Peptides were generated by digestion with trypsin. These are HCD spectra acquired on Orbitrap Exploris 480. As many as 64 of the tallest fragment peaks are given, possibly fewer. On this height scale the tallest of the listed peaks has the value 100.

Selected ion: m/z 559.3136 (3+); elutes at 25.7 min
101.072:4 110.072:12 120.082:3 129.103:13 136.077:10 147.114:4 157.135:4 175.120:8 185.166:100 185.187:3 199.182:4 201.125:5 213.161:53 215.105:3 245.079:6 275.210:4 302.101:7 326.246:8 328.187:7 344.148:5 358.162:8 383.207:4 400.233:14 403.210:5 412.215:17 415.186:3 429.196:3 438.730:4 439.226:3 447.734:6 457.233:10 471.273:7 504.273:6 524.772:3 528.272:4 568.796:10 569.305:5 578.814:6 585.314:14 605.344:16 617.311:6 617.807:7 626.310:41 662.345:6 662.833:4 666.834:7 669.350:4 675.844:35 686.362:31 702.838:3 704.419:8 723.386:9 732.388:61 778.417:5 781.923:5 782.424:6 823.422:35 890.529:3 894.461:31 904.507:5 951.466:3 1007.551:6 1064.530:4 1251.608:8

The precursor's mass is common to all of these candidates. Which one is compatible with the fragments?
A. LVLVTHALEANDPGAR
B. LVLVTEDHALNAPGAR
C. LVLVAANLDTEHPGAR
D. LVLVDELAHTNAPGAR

D (LVLVDELAHTNAPGAR). Matched b and y ions stand at 10 for A, 11 for B, 9 for C and 19 for D.

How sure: high, 99%
Fragment matches:
- 185.166: a2
- 732.388: y14^2+
- 213.161: b2
- 626.310: y12^2+
- 823.422: y8
- 675.844: y13^2+
- 894.461: y9
- 686.362: y7
- 412.215: y8^2+
- 585.314: y6
- 400.233: y4
- 110.072: imm. H
- 568.796: y11^2+
- 457.233: LVDE internal
- 723.386: y14-H2O^2+
- 358.162: DEL internal
- 175.120: y1
- 326.246: b3
- 1251.608: y12
- 666.834: y13-H2O^2+
- 617.807: y12-H2O^2+ isotope
- 471.273: y5
- 328.187: LVD internal
- 504.273: y10^2+
- 1007.551: y10
- 447.734: y9^2+
- 245.079: DE internal
- 617.311: y12-H2O^2+
- 782.424: y15^2+ isotope
- 344.148: VDE internal
- 781.923: y15^2+
- 403.210: y8-H2O^2+
- 438.730: y9-H2O^2+
- 383.207: y4-NH3
- 215.105: VD internal